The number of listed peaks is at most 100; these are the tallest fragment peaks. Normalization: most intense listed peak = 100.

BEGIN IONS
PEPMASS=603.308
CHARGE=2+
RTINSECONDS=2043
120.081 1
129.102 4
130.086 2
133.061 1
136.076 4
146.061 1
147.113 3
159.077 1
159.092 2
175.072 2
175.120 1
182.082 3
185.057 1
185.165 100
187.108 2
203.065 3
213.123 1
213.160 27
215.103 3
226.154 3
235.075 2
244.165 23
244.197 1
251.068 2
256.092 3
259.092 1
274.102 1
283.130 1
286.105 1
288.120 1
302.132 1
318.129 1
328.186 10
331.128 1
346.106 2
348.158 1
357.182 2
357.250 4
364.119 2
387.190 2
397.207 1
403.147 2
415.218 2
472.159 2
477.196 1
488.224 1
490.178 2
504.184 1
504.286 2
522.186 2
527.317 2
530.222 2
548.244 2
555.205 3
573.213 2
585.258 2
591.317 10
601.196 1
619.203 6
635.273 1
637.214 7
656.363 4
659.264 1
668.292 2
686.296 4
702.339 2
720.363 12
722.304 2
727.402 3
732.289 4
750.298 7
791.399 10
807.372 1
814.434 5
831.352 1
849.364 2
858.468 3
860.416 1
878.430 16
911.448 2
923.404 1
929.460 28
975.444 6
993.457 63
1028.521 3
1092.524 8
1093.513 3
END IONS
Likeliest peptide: LVDSAESM[Oxidation]IPK
Confidence: confident
Modified residues: oxidation on M8
Formula: C51H88N12O19S
Calculated monoisotopic mass: 1204.6009 Da
Bonds covered: 10 of 10
Protein's organism: Aspergillus oryzae
Peak labels:
y1	147.113
y2	244.165
y3	357.250
y4	504.286
y5	591.317
y6	720.363
y7	791.399
y8	878.430
y9	993.457
y10	1092.524
b2	213.160
b3	328.186
b4	415.218
b8	849.364
y1-H2O	129.102
y1-NH3	130.086
y2-H2O	226.154
y5-CH4SO	527.317
y6-CH4SO	656.363
y7-CH4SO	727.402
y8-CH4SO	814.434
y8-H2O	860.416
y9-CH4SO	929.460
y9-H2O	975.444
y9-H2O^2	488.224
y10-CH4SO	1028.521
b4-H2O	397.207
b8-H2O	831.352
a2	185.165
internal SA	159.077
internal DS-CO	175.072
internal DS-H2O	185.057
internal VD-CO	187.108
internal DS	203.065
internal VD	215.103
internal SM[Oxidation]	235.075
internal DSA-H2O	256.092
internal DSA	274.102
internal SAE	288.120
internal VDS	302.132
internal ESM[Oxidation]-H2O	346.106
internal SM[Oxidation]I	348.158
internal ESM[Oxidation]	364.119
internal DSAE	403.147

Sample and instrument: The study's record names Lathyrus oleraceus and Aspergillus oryzae RIB40. The study asks how spore inoculum size affects solid-state fermentation of whole yellow pea by Aspergillus oryzae, grown for 7 days. Aqueous extracts of colonized peas from different inoculum sizes were compared by secretome proteomics, alongside enzyme assays, colonization, biomass loss and sporulation. Recorded for this sample: material: aqueous extract of colonized pea; time: 7 days; medium: whole yellow pea (solid-state fermentation). Cleaved with trypsin. Spectrometer: Orbitrap Exploris 480.